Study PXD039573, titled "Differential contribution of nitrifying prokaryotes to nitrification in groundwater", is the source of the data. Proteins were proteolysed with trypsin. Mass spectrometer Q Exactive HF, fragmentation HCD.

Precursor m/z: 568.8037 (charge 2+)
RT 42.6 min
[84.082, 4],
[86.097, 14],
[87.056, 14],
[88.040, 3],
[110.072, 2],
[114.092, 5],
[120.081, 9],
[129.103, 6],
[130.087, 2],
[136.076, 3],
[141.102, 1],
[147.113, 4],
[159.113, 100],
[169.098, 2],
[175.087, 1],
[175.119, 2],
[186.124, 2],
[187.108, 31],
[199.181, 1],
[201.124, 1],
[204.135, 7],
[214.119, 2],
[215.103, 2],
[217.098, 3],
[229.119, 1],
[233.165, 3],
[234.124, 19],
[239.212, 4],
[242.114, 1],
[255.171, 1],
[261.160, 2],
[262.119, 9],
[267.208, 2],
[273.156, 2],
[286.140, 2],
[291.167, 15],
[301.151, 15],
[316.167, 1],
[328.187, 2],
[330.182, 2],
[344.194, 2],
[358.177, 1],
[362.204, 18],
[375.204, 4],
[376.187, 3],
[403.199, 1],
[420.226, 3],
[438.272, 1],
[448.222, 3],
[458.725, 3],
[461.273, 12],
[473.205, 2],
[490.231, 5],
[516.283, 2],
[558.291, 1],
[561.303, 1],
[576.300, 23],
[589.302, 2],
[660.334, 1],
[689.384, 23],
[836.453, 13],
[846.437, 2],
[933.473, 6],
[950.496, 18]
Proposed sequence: SVNFIDVASGK - 0.99
Molecular formula: C50H81N13O17; Calculated monoisotopic mass: 1135.5873 Da; Precursor error: +4.8 ppm; Bonds covered: 9 of 10; Measured neutral mass: 1135.593 Da
Peak assignments: 84.082 (immonium K-NH3), 86.097 (immonium L/I), 87.056 (immonium N), 88.040 (immonium D), 120.081 (immonium F), 129.103 (y1-H2O), 130.087 (y1-NH3), 147.113 (y1), 159.113 (a2), 169.098 (b2-H2O), 186.124 (y2-H2O), 187.108 (b2), 201.124 (int. ID-CO), 204.135 (y2), 214.119 (int. VN), 215.103 (int. DV), 229.119 (int. ID), 233.165 (int. FI-CO), 234.124 (int. NF-CO), 261.160 (int. FI), 262.119 (int. NF), 273.156 (a3), 286.140 (int. DVA), 291.167 (y3), 301.151 (b3), 328.187 (int. IDV), 344.194 (y4-H2O), 362.204 (y4), 375.204 (int. NFI), 376.187 (int. FID), 420.226 (a4), 448.222 (b4), 461.273 (y5), 490.231 (int. NFID), 516.283 (y10-H2O++), 558.291 (y6-H2O), 561.303 (b5), 576.300 (y6), 689.384 (y7), 836.453 (y8), 846.437 (b8), 933.473 (b9), 950.496 (y9)